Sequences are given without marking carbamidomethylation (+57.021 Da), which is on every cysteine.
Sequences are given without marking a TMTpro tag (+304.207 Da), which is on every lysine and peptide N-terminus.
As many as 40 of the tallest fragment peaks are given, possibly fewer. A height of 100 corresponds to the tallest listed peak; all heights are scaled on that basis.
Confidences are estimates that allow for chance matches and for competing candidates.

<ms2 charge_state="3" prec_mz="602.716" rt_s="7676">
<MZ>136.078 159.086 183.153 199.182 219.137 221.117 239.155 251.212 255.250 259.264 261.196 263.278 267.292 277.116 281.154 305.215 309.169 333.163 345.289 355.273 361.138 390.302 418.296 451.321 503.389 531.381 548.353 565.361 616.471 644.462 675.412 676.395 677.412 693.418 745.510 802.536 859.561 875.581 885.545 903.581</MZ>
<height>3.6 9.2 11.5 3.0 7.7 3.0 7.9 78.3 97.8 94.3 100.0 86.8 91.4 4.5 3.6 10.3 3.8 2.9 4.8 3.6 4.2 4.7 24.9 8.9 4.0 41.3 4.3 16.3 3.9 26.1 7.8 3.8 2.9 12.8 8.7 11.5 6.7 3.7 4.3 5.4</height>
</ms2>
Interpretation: LLLTGTPLQNK, 50% or ILLTGTPLQNK, 50%
Mass alone cannot separate the I and L versions.
Fragment ions for the first candidate: 531.381 -> b2 | 644.462 -> b3 | 418.296 -> b1 | 565.361 -> y2 | 693.418 -> y3 | 802.536 -> b5 | 305.215 -> cleaved tag | 451.321 -> y1 | 745.510 -> b4 | 675.412 -> y3-H2O | 903.581 -> b6 | 390.302 -> a1 | 503.389 -> a2 | 616.471 -> a3 | 676.395 -> y3-NH3 | 875.581 -> a6

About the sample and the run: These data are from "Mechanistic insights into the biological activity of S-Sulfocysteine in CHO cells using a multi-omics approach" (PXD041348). The sample originates from Cricetulus griseus. The sample: run type: fraction series; strain: CHO-K1 GS; material: cells; extract: tryptic peptides, high pH reversed-phase fraction; fraction: fraction 4. Digestion protease: trypsin. Source instrument: timsTOF Pro.